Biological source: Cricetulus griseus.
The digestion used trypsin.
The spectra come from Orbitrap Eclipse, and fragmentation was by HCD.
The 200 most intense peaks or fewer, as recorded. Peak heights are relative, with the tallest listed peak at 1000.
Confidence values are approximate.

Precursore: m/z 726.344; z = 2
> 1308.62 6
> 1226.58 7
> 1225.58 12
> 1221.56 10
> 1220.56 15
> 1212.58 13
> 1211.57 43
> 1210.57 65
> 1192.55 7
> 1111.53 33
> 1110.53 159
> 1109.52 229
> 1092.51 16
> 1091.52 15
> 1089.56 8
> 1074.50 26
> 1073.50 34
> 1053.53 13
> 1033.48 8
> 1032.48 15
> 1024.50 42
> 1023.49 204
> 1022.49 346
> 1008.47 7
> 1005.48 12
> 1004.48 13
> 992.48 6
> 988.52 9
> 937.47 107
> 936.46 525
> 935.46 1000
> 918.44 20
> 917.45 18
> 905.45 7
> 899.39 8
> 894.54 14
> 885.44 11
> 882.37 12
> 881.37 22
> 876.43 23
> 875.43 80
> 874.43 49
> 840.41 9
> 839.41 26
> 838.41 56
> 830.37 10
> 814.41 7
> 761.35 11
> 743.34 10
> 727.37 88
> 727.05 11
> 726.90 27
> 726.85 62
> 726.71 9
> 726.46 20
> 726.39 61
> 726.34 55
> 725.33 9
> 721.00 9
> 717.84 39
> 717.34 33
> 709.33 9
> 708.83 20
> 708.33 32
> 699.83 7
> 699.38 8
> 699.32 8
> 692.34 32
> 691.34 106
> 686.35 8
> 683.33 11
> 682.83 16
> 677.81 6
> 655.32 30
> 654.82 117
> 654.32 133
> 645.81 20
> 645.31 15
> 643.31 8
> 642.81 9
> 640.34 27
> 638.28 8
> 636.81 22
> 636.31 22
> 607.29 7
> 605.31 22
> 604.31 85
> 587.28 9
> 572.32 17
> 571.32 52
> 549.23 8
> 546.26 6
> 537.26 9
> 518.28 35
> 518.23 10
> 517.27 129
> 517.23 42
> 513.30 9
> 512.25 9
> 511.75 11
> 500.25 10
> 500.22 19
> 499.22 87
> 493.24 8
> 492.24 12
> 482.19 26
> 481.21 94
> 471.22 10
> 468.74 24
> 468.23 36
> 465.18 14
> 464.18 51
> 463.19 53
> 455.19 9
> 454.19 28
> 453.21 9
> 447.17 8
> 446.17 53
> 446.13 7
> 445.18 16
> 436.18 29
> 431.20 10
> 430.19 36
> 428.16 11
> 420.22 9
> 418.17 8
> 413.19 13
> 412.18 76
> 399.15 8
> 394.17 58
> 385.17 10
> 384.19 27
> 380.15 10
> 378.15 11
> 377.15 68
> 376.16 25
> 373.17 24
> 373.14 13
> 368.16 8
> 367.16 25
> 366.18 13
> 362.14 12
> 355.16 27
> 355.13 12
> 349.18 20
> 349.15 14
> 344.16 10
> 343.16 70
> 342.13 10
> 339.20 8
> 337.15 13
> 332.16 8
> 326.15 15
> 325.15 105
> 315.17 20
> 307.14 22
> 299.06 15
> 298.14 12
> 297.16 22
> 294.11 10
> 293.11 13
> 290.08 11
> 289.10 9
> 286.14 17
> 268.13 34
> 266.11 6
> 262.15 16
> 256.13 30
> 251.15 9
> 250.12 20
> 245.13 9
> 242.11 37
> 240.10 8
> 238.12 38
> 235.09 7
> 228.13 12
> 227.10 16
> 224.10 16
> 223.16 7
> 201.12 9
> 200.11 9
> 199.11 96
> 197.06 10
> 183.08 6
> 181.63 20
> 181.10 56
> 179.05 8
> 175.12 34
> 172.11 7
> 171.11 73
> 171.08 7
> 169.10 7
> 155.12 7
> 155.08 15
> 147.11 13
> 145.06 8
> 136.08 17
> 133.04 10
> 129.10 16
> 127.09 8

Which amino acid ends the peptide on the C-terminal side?
Arginine, R.

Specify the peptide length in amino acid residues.
Length: 15 residues.

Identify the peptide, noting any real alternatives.
SGPTSSPFSSPASSR (99%)

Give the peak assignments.
175.12 -> y1 | 262.15 -> y2 | 349.18 -> y3 | 420.22 -> y4 | 517.27 -> y5 | 604.31 -> y6 | 691.34 -> y7 | 838.41 -> y8 | 935.46 -> y9 | 468.23 -> y9 2+ | 1022.49 -> y10 | 511.75 -> y10 2+ | 1109.52 -> y11 | 1210.57 -> y12 | 654.32 -> y13 2+ | 682.83 -> y14 2+ | 145.06 -> b2 | 242.11 -> b3 | 343.16 -> b4 | 430.19 -> b5 | 517.23 -> b6 | 761.35 -> b8 | 245.13 -> y2-NH3 | 332.16 -> y3-NH3 | 500.25 -> y5-NH3 | 587.28 -> y6-NH3 | 917.45 -> y9-H2O | 918.44 -> y9-NH3 | 1004.48 -> y10-H2O | 1091.52 -> y11-H2O | 546.26 -> y11-H2O 2+ | 1192.55 -> y12-H2O | 645.31 -> y13-H2O 2+ | 224.10 -> b3-H2O | 325.15 -> b4-H2O | 412.18 -> b5-H2O | 499.22 -> b6-H2O | 743.34 -> b8-H2O | 830.37 -> b9-H2O | 315.17 -> a4 | 717.34 -> p-H2O 2+ | 726.34 -> p 2+ | 127.09 -> int. GP-CO | 155.08 -> int. GP | 169.10 -> int. PA | 171.11 -> int. PT-CO | 181.10 -> int. PT-H2O | 199.11 -> int. PT | 238.12 -> int. GPT-H2O | 256.13 -> int. GPT | 268.13 -> int. PTS-H2O | 286.14 -> int. PTS | 373.17 -> int. PTSS | 200.11 -> int. PT iso1 | 326.15 -> b4-H2O iso1 | 344.16 -> b4 iso1 | 413.19 -> b5-H2O iso1 | 431.20 -> b5 iso1 | 468.74 -> y9 2+ iso1 | 500.22 -> b6-H2O iso1 | 512.25 -> y10 2+ iso1 | 518.23 -> b6 iso1 | 518.28 -> y5 iso1 | 605.31 -> y6 iso1 | 645.81 -> y13-H2O 2+ iso1 | 654.82 -> y13 2+ iso1 | 655.32 -> y13 2+ iso2 | 683.33 -> y14 2+ iso1 | 692.34 -> y7 iso1 | 717.84 -> p-H2O 2+ iso1 | 839.41 -> y8 iso1 | 840.41 -> y8 iso2 | 936.46 -> y9 iso1 | 937.47 -> y9 iso2 | 1023.49 -> y10 iso1 | 1024.50 -> y10 iso2 | 1092.51 -> y11-H2O iso1 | 1110.53 -> y11 iso1 | 1111.53 -> y11 iso2 | 1211.57 -> y12 iso1 | 1212.58 -> y12 iso2

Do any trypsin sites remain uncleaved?
Missed sites: 0.

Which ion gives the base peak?
That peak, m/z 935.46, is y9: the last 9 residues (PFSSPASSR), charge 1+.

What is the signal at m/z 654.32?
m/z 654.32 is labelled y13 2+, which refers to the last 13 residues (PTSSPFSSPASSR), charge 2+.